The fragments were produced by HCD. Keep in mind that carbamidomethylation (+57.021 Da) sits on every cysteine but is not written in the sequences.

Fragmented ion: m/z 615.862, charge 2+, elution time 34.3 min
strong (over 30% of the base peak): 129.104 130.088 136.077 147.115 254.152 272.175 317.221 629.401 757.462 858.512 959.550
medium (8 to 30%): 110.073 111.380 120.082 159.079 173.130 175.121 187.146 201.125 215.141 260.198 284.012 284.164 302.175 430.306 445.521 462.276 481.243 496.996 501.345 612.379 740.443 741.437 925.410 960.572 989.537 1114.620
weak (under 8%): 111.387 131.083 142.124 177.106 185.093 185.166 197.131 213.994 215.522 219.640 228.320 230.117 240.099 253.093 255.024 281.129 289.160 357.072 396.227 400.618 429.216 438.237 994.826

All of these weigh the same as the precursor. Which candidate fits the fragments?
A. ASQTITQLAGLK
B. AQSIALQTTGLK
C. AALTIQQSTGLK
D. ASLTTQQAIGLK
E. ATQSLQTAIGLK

D, ASLTTQQAIGLK.

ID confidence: 99%
Labelled peaks: 147.115 is y1+, 260.198 is y2+, 317.221 is y3+, 430.306 is y4+, 501.345 is y5+, 629.401 is y6+, 757.462 is y7+, 858.512 is y8+, 959.550 is y9+, 159.079 is b2+, 129.104 is y1-H2O+, 130.088 is y1-NH3+, 612.379 is y6-NH3+, 740.443 is y7-NH3+, 254.152 is b3-H2O+, 131.083 is a2+, 173.130 is internal SL-CO, 187.146 is internal LT-CO, 197.131 is internal LT-H2O, 201.125 is internal SL, 215.141 is internal LT, 230.117 is internal TQ, 284.164 is internal SLT-H2O, 302.175 is internal SLT, 429.216 is internal TQQA